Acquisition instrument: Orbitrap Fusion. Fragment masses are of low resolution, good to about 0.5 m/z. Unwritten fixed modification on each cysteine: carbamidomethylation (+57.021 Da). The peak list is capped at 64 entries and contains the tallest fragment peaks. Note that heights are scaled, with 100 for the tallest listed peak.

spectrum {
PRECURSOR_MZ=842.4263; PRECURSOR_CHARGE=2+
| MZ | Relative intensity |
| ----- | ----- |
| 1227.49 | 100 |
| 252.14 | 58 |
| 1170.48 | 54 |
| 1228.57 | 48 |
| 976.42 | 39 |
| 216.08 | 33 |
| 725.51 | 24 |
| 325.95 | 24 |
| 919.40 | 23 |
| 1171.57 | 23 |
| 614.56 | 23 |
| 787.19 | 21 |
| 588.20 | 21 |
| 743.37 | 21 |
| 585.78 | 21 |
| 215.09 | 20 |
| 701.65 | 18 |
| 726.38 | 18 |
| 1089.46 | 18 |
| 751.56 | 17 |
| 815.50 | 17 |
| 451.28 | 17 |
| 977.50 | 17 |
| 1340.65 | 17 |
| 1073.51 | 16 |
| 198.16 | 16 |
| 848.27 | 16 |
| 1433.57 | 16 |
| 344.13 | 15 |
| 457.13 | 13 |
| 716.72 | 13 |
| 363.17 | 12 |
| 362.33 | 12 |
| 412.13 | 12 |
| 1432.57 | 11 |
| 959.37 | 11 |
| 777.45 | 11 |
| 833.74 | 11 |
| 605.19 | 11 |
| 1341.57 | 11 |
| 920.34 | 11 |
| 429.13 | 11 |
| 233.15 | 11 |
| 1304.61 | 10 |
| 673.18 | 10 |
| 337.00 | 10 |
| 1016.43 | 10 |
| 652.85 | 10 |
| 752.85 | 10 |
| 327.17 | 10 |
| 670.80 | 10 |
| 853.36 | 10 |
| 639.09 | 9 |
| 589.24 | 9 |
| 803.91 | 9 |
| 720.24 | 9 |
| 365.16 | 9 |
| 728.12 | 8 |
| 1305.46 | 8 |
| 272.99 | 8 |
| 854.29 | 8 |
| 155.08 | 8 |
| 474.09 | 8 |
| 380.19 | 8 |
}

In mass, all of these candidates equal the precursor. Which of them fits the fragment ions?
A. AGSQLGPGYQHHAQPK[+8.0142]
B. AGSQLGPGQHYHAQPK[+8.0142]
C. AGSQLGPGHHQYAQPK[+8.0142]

AGSQLGPGYQHHAQPK[+8.0142], listed as A. Match counts for b and y ions: 23 for A, 21 for B and 19 for C.

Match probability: 99%
Fragment ions:
1227.49  y11
252.14  y2
1170.48  y10
1228.57  y11 isotope
216.08  b3
1171.57  y10 isotope
614.56  y11^2+
588.20  y5
585.78  y10^2+
451.28  y4
1340.65  y12
1073.51  y9
344.13  b4
457.13  b5
363.17  y3-NH3
1432.57  b14
959.37  b10
1341.57  y12 isotope
429.13  a5
1304.61  b13
1016.43  y8
670.80  y12^2+
853.36  y7
589.24  y5 isotope
1305.46  b13 isotope
155.08  y1
380.19  y3